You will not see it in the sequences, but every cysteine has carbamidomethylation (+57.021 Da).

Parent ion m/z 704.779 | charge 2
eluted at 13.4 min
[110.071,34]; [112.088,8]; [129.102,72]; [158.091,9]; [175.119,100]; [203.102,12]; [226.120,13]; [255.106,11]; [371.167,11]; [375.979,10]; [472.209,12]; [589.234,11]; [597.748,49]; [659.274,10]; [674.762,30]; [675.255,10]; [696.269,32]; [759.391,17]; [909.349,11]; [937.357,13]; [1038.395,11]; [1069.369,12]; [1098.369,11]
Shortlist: {"[Acetyl]-GDRECYNCHR": "secure"}
Mods: acetylation on the N-terminus
Formula: C54H81N21O20S2
Bond coverage: 5 of 9
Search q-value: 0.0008
Residues the ladder does not order: G1-D2, C5-N7, C8-H9
Annotation: 110.071 is imm H | 112.088 is imm R-NH3 | 158.091 is y1-NH3 | 175.119 is y1 | 371.167 is b3 | 472.209 is y3 | 589.234 is y8-NH3^2 | 597.748 is y8^2 | 696.269 is parent-NH3^2 | 909.349 is y6 | 937.357 is b7 | 1038.395 is y7

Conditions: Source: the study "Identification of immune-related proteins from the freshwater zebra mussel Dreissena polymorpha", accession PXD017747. Sample source (organism): Dreissena polymorpha. Enzyme used for proteolysis: trypsin. The instrument used was Q Exactive HF.